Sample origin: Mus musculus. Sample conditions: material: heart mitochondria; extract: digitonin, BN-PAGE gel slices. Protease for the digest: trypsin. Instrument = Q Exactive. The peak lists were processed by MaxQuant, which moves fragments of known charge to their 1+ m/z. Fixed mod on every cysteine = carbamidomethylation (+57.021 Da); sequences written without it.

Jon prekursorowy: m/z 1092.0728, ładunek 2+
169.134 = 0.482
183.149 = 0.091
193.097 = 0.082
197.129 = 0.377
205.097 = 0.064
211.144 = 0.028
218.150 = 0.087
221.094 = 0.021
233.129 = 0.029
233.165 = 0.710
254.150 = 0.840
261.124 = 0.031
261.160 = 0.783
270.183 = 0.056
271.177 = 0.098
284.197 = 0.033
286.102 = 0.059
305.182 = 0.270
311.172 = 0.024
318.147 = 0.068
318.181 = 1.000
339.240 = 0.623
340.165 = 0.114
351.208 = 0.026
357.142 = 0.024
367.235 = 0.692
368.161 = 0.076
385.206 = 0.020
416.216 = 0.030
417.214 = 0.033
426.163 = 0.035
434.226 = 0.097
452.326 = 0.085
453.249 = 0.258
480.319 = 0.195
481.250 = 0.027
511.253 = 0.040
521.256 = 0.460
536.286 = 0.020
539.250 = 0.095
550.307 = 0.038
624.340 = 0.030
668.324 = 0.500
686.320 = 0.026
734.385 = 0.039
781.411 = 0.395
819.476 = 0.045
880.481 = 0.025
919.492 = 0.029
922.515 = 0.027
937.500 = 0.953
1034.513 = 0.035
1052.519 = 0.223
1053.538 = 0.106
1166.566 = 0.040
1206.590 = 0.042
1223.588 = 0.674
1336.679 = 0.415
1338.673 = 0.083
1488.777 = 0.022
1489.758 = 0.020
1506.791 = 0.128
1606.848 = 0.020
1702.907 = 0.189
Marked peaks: b3+ 318.181; y9+ 937.500; int. PVG 254.150; b2+ 261.160; a2+ 233.165; int. PVGI 367.235; y12+ 1223.588; y6+ 668.324; int. PV-CO 169.134; y5+ 521.256; y13+ 1336.679; y7+ 781.411; int. PV 197.129; y3+ 305.182; a4+ 453.249; y10+ 1052.519; int. PVGII 480.319; y17+ 1702.907; y15+ 1506.791; y4+ 434.226; y2+ 218.150; int. GY-CO 193.097; int. FGY 368.161; int. GYP 318.147; int. FG 205.097; int. VGI 270.183; y11+ 1166.566; b7+ 734.385; y10-H2O+ 1034.513; int. GII 284.197; int. GYPV 417.214; int. YP 261.124; y4-H2O+ 416.216; y9-H2O+ 919.492; int. YP-CO 233.129; b4+ 481.250; y8+ 880.481; y15-H2O+ 1488.777; int. GY 221.094; y15-NH3+ 1489.758; int. N(deam)GVL 385.206
Best hit: IFGYPVGIIGNN(deam)GVLFSESAK (prob. 99%)
Modifications: deamidation on N12; Molecular formula: C102H155N23O30; Theoretical neutral mass: 2182.1310 Da; Explained intensity: 86%; Bond coverage: 17 of 20; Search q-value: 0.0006; Source protein: Methylcrotonoyl-CoA carboxylase beta chain, mitochondrial (Mccc2, Q3ULD5); Species: Mus musculus; Order taken from the database: I1-F2, P5-V6, A20-K21